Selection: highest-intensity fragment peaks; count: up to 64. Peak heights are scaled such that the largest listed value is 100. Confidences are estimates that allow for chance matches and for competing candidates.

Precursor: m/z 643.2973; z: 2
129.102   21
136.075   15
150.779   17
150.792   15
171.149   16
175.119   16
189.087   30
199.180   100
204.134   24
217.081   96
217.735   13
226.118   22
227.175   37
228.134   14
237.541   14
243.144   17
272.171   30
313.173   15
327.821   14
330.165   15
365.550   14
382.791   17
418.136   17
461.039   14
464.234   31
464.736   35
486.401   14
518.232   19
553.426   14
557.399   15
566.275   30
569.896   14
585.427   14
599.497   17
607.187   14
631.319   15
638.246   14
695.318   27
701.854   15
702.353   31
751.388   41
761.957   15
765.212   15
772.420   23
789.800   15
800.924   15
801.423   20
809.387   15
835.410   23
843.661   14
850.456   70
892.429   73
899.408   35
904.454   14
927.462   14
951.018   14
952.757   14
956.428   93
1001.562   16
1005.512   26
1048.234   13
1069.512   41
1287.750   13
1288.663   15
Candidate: SELGGFEFM(ox)PR
How sure: secure
Modifications: oxidation on M9; Precursor mass error: -0.6 ppm; Explained intensity: 36%; Bond coverage: 7 of 10; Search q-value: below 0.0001; Observed mass: 1284.580 Da; Order not fixed by the main ion series: S1-E2, G5-F6, F8-M9
Peak labels: 175.119 [y1], 189.087 [a2], 217.081 [b2], 228.134 [LGG internal], 272.171 [y2], 330.165 [b3], 566.275 [y4], 631.319 [y5-64], 695.318 [y5], 835.410 [y7-64], 892.429 [y8-64], 899.408 [y7], 956.428 [y8], 1005.512 [y9-64], 1069.512 [y9]

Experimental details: The sample was taken from Chlamydomonas reinhardtii. The proteins had been digested by trypsin. MS/MS acquired on Orbitrap Fusion.